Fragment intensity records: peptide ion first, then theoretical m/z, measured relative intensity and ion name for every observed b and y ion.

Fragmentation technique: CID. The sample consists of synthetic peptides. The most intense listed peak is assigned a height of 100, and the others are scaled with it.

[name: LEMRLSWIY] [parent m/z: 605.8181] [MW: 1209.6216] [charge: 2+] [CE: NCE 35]
182.081=7 y(1)
243.134=5 b(2)
295.165=13 y(2)
322.183=1 b(5)²⁺
374.174=1 b(3)
419.235=1 y(6)²⁺
458.739=100 b(7)²⁺
481.245=10 y(3)
484.755=2 y(7)²⁺
515.281=54 b(8)²⁺
530.276=5 b(4)
549.276=3 y(8)²⁺
568.277=4 y(4)
643.360=4 b(5)
681.361=2 y(5)
730.392=11 b(6)
837.462=1 y(6)
916.471=28 b(7)
968.502=7 y(7)
1029.555=23 b(8)
1097.545=1 y(8)

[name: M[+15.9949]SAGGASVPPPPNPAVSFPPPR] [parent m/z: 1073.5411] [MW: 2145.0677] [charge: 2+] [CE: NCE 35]
306.112=1 b(3)
363.133=1 b(4)
369.224=1 y(3)
420.155=1 b(5)
466.277=2 y(4)
491.192=1 b(6)
578.224=1 b(7)
613.346=3 y(5)
638.346=2 y(12)²⁺
677.292=10 b(8)
686.872=1 y(13)²⁺
700.378=2 y(6)
735.399=13 y(14)²⁺
774.345=1 b(9)
784.933=1 y(15)²⁺
799.446=1 y(7)
863.967=1 y(17)²⁺
870.483=1 y(8)
871.398=1 b(10)
892.478=1 y(18)²⁺
920.989=1 y(19)²⁺
956.507=1 y(20)²⁺
967.536=2 y(9)
968.451=1 b(11)
1000.023=1 y(21)²⁺
1065.503=1 b(12)
1081.579=1 y(10)
1178.632=1 y(11)
1179.546=1 b(13)
1275.684=2 y(12)
1276.599=1 b(14)
1347.636=1 b(15)
1372.737=4 y(13)
1446.705=1 b(16)
1469.790=100 y(14)
1533.737=1 b(17)
1568.858=2 y(15)
1655.890=1 y(16)
1680.805=2 b(18)
1726.927=1 y(17)
1777.858=1 b(19)
1783.949=1 y(18)
1840.970=1 y(19)
1971.963=1 b(21)

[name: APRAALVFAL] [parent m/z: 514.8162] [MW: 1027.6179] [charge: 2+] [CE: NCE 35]
169.097=1 b(2)
203.139=8 y(2)
234.140=1 b(5)²⁺
325.198=1 b(3)
340.216=1 b(7)²⁺
350.207=14 y(3)
396.235=1 b(4)
413.750=33 b(8)²⁺
449.269=100 b(9)²⁺
449.276=100 y(4)
467.272=1 b(5)
479.298=1 y(9)²⁺
562.360=1 y(5)
580.357=5 b(6)
633.397=1 y(6)
679.425=30 b(7)
704.434=1 y(7)
826.493=21 b(8)
860.535=1 y(8)
897.531=6 b(9)
957.588=1 y(9)

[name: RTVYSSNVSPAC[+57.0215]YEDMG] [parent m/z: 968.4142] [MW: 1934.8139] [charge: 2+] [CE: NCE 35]
322.107=1 y(3)
357.224=2 b(3)
451.149=1 y(4)
454.235=1 b(8)²⁺
497.751=1 b(9)²⁺
520.288=6 b(4)
546.278=1 b(10)²⁺
607.320=3 b(5)
614.213=5 y(5)
661.812=1 b(12)²⁺
694.352=6 b(6)
743.343=2 b(13)²⁺
774.243=8 y(6)
807.865=16 b(14)²⁺
808.395=16 b(7)
845.280=2 y(7)
865.378=30 b(15)²⁺
907.463=100 b(8)
930.898=54 b(16)²⁺
942.333=77 y(8)
994.495=89 b(9)
1029.365=72 y(9)
1091.548=1 b(10)
1128.434=4 y(10)
1162.585=16 b(11)
1242.477=3 y(11)
1322.616=13 b(12)
1329.509=2 y(12)
1416.541=4 y(13)
1485.679=7 b(13)
1579.604=3 y(14)
1614.722=3 b(14)
1678.672=1 y(15)
1729.749=1 b(15)
1779.720=1 y(16)

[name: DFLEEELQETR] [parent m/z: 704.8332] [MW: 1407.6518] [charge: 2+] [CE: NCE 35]
263.103=29 b(2)
276.167=36 y(2)
323.680=2 y(5)²⁺
376.187=36 b(3)
388.201=3 y(6)²⁺
405.209=60 y(3)
505.229=35 b(4)
517.243=3 y(8)²⁺
533.268=94 y(4)
573.786=65 y(9)²⁺
634.272=34 b(5)
646.352=60 y(5)
647.320=38 y(10)²⁺
763.314=58 b(6)
775.394=57 y(6)
876.399=94 b(7)
904.437=100 y(7)
1004.457=60 b(8)
1033.480=94 y(8)
1133.500=52 b(9)
1146.564=24 y(9)
1234.547=34 b(10)
1293.632=1 y(10)

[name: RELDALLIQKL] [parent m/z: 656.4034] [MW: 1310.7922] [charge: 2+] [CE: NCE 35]
260.197=20 y(2)
286.151=1 b(2)
293.153=1 b(5)²⁺
349.695=1 b(6)²⁺
364.257=1 y(6)²⁺
388.255=8 y(3)
399.235=2 b(3)
406.237=6 b(7)²⁺
457.289=1 y(8)²⁺
462.779=3 b(8)²⁺
501.340=9 y(4)
514.262=38 b(4)
578.353=1 y(10)²⁺
585.299=7 b(5)
590.856=4 b(10)²⁺
614.424=7 y(5)
698.383=31 b(6)
727.508=2 y(6)
798.545=23 y(7)
811.467=79 b(7)
913.572=1 y(8)
924.551=93 b(8)
1026.656=1 y(9)
1052.610=100 b(9)
1155.698=1 y(10)
1180.705=2 b(10)

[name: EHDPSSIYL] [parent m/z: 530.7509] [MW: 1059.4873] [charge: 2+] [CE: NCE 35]
267.109=1 b(2)
295.165=70 y(2)
327.130=1 b(6)²⁺
382.136=3 b(3)
383.672=6 b(7)²⁺
408.249=6 y(3)
465.204=74 b(8)²⁺
479.188=1 b(4)
495.281=3 y(4)
566.221=2 b(5)
582.313=1 y(5)
653.253=4 b(6)
679.366=2 y(6)
766.337=100 b(7)
794.393=1 y(7)
929.400=31 b(8)
931.452=1 y(8)